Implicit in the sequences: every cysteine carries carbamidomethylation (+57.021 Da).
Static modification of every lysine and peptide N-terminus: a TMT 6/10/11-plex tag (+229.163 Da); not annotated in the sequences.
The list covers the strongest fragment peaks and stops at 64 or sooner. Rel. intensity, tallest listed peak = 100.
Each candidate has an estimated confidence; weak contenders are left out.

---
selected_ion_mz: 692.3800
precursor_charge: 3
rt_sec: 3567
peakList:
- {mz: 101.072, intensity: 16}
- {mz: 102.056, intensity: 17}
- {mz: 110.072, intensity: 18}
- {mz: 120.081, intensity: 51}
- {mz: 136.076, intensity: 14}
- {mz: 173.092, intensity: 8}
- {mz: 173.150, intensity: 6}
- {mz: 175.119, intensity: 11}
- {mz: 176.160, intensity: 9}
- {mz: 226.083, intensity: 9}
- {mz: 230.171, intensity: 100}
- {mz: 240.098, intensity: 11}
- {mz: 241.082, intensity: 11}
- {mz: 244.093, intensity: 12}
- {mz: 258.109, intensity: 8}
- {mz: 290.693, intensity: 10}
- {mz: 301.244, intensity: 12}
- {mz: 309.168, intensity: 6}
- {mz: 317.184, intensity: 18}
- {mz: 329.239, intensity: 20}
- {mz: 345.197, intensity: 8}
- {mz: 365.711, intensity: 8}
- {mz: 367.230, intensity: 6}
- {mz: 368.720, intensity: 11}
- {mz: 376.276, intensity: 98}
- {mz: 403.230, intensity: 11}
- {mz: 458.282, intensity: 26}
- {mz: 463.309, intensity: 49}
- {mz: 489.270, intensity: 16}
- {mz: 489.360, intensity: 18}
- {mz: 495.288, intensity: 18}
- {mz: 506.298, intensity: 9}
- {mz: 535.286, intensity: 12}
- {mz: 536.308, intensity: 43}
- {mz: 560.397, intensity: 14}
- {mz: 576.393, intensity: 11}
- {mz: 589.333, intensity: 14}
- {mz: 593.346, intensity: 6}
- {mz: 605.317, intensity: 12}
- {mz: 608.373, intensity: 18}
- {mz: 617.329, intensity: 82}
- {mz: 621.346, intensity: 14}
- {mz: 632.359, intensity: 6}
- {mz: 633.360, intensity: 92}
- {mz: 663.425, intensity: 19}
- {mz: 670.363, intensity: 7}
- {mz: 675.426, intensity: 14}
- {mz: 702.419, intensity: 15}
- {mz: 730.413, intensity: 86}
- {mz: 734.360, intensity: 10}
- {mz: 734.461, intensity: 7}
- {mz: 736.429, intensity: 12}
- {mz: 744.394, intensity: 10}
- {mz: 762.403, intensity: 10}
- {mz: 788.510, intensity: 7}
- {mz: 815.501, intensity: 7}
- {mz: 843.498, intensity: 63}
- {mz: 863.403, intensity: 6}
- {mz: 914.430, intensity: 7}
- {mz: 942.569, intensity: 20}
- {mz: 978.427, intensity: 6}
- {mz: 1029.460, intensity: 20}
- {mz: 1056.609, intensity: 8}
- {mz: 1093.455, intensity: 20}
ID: VCQLLVNEQEPCK
How sure: 0.90
Elemental formula: C83[13C]8H153N21[15N]2O27S2
Calculated monoisotopic mass: 2074.0957 Da
Precursor error: +10.8 ppm
Share of listed intensity explained: 59%
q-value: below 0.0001
Source protein: Ubiquitin carboxyl-terminal hydrolase 47 (Usp47, Q8BY87)
Taxon: Mus musculus
Stretches of unproven order: E8-Q9
Annotation: y1+ +K (376.276) | y2+ +C (536.308) | y3+ +P (633.360) | y3++ (317.184) | y4+ +E (762.403) | b1+ +V (329.239) | b2+ +C (489.270) | b3+ +Q (617.329) | b4+ +L (730.413) | b5+ +L (843.498) | b6+ +V (942.569) | b7+ +N (1056.609) | y4-H2O+ (744.394) | a1+ (301.244) | a3+ (589.333) | a4+ (702.419) | a5+ (815.501) | internal NE-H2O (226.083) | internal EQ-H2O (240.098) | internal NE (244.093) | internal EQ (258.109) | imm Q (101.072) | imm E (102.056) | cleaved tag (230.171)

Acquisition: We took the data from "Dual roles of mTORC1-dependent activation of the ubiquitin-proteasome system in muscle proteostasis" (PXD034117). The specimen is from Mus musculus. Recorded for this sample: material: skeletal muscle. Protease used: trypsin. Mass spectrometer: Q Exactive HF.